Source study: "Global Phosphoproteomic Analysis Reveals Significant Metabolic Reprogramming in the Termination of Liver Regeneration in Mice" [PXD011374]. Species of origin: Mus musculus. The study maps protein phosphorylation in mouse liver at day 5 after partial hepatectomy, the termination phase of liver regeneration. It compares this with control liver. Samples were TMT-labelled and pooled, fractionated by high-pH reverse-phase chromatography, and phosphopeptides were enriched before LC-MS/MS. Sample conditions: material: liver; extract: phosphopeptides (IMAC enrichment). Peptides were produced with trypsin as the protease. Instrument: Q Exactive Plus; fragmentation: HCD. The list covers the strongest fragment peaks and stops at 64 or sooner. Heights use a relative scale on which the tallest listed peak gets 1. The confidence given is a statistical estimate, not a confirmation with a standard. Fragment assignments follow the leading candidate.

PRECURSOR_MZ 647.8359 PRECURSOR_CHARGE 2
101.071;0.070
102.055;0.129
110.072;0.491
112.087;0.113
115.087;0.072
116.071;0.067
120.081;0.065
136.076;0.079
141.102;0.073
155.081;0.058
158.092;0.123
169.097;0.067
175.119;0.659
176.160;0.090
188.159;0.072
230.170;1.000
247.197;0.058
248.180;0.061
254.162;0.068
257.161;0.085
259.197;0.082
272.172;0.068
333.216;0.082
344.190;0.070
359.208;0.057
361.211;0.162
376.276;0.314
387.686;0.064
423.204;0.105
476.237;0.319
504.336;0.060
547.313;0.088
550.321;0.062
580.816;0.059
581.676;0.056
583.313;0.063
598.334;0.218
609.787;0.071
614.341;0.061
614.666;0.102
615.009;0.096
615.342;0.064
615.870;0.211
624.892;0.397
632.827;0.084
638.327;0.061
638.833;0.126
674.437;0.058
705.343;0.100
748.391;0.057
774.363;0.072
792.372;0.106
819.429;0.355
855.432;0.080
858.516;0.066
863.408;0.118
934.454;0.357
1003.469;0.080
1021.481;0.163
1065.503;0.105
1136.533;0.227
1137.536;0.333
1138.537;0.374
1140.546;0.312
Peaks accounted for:
112.087: immonium R-NH3
158.092: y1-NH3
175.119: y1
230.170: tag ion
257.161: y2-NH3
333.216: a1
344.190: y3-NH3
361.211: b1
476.237: b2
638.833: precursor-H2O++
705.343: b5
748.391: y8
774.363: b6-H2O
792.372: b6
819.429: y9
863.408: b7
934.454: b8
1003.469: b9-H2O
1021.481: b9
Possible peptides:
1. (+229.16)-MDASASAASVR (confident)
Mods: a TMT 6/10/11-plex tag on the N-terminus; Chemical formula: C49[13C]4H92N15[15N]O19S; Error: +1.7 ppm; Matched intensity: 43%; Bonds covered: 9 of 10; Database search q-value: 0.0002; From protein: Aflatoxin B1 aldehyde reductase member 2 (Akr7a2, Q8CG76); Location: 59-69; Species: Mus musculus; Measured neutral mass: 1293.657 Da